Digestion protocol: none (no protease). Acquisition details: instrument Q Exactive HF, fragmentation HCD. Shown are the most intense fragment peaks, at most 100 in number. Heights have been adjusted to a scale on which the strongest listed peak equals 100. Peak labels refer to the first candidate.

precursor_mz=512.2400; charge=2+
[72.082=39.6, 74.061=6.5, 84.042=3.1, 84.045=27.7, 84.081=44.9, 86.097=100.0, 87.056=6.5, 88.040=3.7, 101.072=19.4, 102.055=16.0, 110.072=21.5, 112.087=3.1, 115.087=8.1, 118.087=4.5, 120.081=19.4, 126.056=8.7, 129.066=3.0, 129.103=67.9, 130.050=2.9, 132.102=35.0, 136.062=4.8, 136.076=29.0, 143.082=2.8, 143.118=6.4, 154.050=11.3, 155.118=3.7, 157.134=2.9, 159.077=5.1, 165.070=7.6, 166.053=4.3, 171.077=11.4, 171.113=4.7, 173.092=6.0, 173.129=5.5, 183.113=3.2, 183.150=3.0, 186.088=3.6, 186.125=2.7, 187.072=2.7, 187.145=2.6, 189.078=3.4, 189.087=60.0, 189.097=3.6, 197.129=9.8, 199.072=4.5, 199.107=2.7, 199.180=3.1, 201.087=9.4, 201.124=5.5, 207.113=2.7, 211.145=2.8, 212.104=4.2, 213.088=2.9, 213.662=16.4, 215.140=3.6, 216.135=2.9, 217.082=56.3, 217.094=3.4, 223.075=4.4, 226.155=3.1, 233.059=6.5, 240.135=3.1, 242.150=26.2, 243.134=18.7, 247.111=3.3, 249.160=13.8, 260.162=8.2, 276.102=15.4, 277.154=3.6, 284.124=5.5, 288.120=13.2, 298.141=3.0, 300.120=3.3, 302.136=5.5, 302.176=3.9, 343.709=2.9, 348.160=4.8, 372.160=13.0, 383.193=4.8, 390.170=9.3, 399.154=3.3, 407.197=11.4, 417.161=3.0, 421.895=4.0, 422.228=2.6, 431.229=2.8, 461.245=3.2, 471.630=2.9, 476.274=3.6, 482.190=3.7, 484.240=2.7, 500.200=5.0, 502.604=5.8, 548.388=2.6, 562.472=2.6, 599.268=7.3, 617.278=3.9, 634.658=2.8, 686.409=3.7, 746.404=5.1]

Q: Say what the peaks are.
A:
y1: 132.10
y2: 260.16
y3: 407.20
b2: 217.08
b3: 288.12
b4: 417.16
b6: 617.28
y2-H2O: 242.15
y2-NH3: 243.13
y3-NH3: 390.17
b2-H2O: 199.07
b4-H2O: 399.15
b5-H2O: 500.20
b6-H2O: 599.27
a2: 189.09
AET-H2O internal: 284.12
AET internal: 302.14
TVM[Oxidation] internal: 348.16
immonium V: 72.08
immonium T: 74.06
immonium E-H2O: 84.05
immonium L/I: 86.10
immonium Q: 101.07
immonium E: 102.06

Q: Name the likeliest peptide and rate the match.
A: SEAETVM[Oxidation]QL (0.99)

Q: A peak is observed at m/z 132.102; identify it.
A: It is y1 at m/z 132.102: the last residue (L), charge 1+.

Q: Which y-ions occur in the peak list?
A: y1, y2 and y3.

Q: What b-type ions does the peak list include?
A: b2, b3, b4 and b6.

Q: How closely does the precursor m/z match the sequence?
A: The error is +6.3 ppm relative to the theoretical m/z of 512.2368.